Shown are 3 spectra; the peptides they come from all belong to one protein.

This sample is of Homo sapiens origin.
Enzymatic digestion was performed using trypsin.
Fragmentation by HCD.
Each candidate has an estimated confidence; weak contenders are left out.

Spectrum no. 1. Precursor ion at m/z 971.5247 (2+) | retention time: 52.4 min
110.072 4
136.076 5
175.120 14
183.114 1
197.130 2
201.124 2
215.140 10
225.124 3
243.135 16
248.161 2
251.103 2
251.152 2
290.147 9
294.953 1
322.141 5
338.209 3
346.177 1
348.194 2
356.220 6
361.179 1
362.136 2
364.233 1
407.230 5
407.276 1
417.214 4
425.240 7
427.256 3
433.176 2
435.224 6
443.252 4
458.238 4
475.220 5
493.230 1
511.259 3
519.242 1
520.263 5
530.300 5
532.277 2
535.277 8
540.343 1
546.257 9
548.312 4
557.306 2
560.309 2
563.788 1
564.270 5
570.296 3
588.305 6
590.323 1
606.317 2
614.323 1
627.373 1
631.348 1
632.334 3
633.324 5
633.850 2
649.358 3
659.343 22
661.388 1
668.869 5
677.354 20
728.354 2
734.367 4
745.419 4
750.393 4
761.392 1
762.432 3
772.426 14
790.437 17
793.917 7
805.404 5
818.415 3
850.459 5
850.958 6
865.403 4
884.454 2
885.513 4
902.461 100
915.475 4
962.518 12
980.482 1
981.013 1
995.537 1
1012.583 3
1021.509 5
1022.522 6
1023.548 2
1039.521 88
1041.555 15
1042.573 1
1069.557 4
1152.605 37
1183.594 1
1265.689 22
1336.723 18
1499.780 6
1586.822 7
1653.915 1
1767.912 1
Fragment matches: 175.120 y1, 290.147 y2, 532.277 y4, 633.324 y5, 734.367 y6, 805.404 y7, 902.461 y8, 1039.521 y9, 520.263 y9++, 1152.605 y10, 1265.689 y11, 1336.723 y12, 668.869 y12++, 1499.780 y13, 750.393 y13++, 1586.822 y14, 793.917 y14++, 850.459 y15++, 243.135 b2, 356.220 b3, 443.252 b4, 606.317 b5, 677.354 b6, 790.437 b7, 762.432 b14++, 1767.912 b16, 1021.509 y9-H2O, 511.259 y9-H2O++, 225.124 b2-H2O, 338.209 b3-H2O, 425.240 b4-H2O, 588.305 b5-H2O, 659.343 b6-H2O, 772.426 b7-H2O, 885.513 b8-H2O, 1023.548 b9-NH3, 215.140 a2, 649.358 a6, 962.518 precursor-H2O++, 183.114 internal LS-H2O, 201.124 internal LS, 251.103 internal SY, 251.152 internal IH, 322.141 internal SYA, 348.194 internal YAL, 364.233 internal LIH, 435.224 internal LSYA, 110.072 imm. H, 136.076 imm. Y, 850.958 y15++ isotope
First choice: Q[+0.9840]LLSYALIHPATTLEDR, 0.99

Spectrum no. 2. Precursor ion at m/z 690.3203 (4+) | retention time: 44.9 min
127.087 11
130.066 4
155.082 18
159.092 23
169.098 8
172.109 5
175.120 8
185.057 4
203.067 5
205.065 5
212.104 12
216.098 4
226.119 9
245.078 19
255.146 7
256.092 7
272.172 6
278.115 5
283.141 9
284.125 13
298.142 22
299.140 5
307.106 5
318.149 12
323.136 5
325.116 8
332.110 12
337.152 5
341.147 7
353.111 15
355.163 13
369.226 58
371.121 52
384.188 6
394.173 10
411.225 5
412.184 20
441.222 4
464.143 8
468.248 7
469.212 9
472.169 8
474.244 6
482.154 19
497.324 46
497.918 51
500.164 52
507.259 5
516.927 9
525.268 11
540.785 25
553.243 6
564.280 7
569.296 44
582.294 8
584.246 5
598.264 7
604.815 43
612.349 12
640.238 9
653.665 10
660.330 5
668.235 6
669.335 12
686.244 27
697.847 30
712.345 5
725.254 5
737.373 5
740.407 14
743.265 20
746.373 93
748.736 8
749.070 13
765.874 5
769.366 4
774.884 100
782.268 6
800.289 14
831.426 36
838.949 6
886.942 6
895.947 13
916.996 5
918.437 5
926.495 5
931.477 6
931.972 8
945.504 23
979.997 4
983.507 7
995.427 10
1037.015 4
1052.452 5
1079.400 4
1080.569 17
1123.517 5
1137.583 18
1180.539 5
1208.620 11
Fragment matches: 175.120 y1, 272.172 y2, 369.226 y3, 497.324 y4, 612.349 y5, 740.407 y6, 926.495 y7, 983.507 y8, 1080.569 y9, 540.785 y9++, 1137.583 y10, 569.296 y10++, 1208.620 y11, 604.815 y11++, 669.335 y12++, 697.847 y13++, 746.373 y14++, 497.918 y14+++, 774.884 y15++, 516.927 y15+++, 831.426 y16++, 895.947 y17++, 979.997 y19++, 653.665 y19+++, 1037.015 y21++, 256.092 b3, 371.121 b4, 500.164 b5, 686.244 b6, 743.265 b7, 800.289 b8, 255.146 y2-NH3, 660.330 y12-H2O++, 737.373 y14-H2O++, 765.874 y15-H2O++, 886.942 y17-H2O++, 353.111 b4-H2O, 482.154 b5-H2O, 668.235 b6-H2O, 725.254 b7-H2O, 472.169 a5, 127.087 internal GP-CO, 155.082 internal GP, 169.098 internal PA, 185.057 internal SD-H2O, 203.067 internal SD, 212.104 internal GGP, 226.119 internal GPA, 245.078 internal DE, 283.141 internal GGPA, 284.125 internal PGE, 298.142 internal PAE, 332.110 internal SDE, 341.147 internal GPGE, 355.163 internal GPAE, 411.225 internal PAEL, 412.184 internal PGEAG, 468.248 internal PAELG, 584.246 internal PGWQD, 712.345 internal PGWQDK, 159.092 imm. W
First choice: [-17.0265]-QGSDEWGGPAELGPGEAGPGWQDKPPR, 0.99

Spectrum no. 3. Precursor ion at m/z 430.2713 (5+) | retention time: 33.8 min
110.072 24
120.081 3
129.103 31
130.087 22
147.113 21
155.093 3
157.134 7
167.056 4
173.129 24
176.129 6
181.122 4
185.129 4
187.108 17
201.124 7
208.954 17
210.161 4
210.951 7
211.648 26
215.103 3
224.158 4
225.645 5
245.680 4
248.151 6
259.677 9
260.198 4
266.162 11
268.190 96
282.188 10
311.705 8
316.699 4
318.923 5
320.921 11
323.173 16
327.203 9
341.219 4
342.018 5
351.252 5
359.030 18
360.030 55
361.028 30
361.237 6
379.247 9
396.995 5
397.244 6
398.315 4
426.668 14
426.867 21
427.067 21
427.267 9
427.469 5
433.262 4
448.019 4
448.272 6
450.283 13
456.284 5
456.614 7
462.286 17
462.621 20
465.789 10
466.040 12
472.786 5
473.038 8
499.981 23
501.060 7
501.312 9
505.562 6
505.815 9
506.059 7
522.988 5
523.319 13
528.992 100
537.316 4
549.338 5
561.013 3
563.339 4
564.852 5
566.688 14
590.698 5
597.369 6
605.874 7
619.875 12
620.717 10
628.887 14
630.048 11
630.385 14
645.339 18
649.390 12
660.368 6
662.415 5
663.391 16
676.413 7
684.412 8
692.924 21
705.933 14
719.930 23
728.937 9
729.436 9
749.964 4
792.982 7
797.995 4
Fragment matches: 147.113 y1, 260.198 y2, 564.852 y9++, 692.924 y11++, 462.286 y11+++, 499.981 y12+++, 792.982 y13++, 528.992 y13+++, 566.688 y14+++, 266.162 b2, 379.247 b3, 450.283 b4, 225.645 b4++, 282.188 b5++, 630.048 b16+++, 129.103 y1-H2O, 130.087 y1-NH3, 684.412 y11-NH3++, 248.151 b2-H2O, 361.237 b3-H2O, 181.122 b3-H2O++, 433.262 b4-NH3, 316.699 b6-H2O++, 351.252 a3, 426.668 precursor-H2O^5, 426.867 precursor-NH3^5, 110.072 imm. H, 427.067 precursor-NH3^5 isotope, 427.267 precursor-NH3^5 2nd isotope, 427.469 precursor-NH3^5 3rd isotope, 462.621 y11+++ isotope, 630.385 b16+++ isotope
First choice: HKIALSIQKLRERQSVLK, 0.99

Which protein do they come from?
Protein Smaug homolog 2 (SAMD4B, Q5PRF9).

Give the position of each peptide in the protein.
QLLSYALIHPATTLEDR (124-140), QGSDEWGGPAELGPGEAGPGWQDKPPR (170-196), HKIALSIQKLRERQSVLK (347-364).

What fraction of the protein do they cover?
They account for 62 of the protein's 694 residues (9%).